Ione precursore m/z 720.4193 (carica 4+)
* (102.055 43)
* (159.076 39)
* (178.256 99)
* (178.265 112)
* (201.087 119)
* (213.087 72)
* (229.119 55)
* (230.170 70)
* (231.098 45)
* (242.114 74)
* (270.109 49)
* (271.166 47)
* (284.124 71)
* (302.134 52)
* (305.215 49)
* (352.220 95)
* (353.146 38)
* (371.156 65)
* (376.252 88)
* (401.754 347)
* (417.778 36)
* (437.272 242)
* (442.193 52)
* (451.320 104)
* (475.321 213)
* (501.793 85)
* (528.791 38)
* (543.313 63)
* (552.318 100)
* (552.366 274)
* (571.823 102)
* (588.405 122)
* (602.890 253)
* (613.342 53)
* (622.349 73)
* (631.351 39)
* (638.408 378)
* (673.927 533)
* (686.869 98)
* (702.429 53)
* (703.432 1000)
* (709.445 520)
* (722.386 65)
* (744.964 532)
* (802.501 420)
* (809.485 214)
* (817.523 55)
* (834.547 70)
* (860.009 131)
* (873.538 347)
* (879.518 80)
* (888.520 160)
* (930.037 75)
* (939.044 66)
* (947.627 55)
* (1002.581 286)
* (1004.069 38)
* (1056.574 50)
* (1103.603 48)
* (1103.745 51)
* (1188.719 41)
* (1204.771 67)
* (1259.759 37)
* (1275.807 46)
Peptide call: (tmtpro)-AVLDVAETGTEAAAATGVIGGIRK(tmtpro) (confidence 99%)
PTMs: a TMTpro tag on the N-terminus and a TMTpro tag on K24 | Formula: C113[13C]14H218N30[15N]4O40 | Mass error: +2.1 ppm | Share of listed intensity explained: 74% | Order not fixed by the main ion series: G17-V18, G20-R23
Annotation: imm. E 102.055; internal-TG 159.076; internal-AE 201.087; internal-ET-H2O 213.087; internal-LD 229.119; internal-ET 231.098; internal-AET-H2O 284.124; internal-AET 302.134; tag ion 305.215; b1 376.252; y5 2+ 417.778; y1 451.320; b2 475.321; y8 2+ 552.366; b3 588.405; y9 2+ 602.890; y10 2+ 638.408; y11 2+ 673.927; b4 703.432; y12 2+ 709.445; y13 2+ 744.964; b5 802.501; y14 2+ 809.485; y5-NH3 817.523; y5 834.547; y15 2+ 860.009; b6 873.538; y16-H2O 2+ 879.518; y16 2+ 888.520; y17-H2O 2+ 930.037; y17 2+ 939.044; y6 947.627; b7 1002.581; y9 1204.771; y10 1275.807

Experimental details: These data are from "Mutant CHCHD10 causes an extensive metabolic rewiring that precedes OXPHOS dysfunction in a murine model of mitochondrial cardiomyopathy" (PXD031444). The origin of the sample is Mus musculus. Conditions of this sample: material: heart. Digestion was done with trypsin. Data were collected with HCD fragmentation on Orbitrap Fusion Lumos.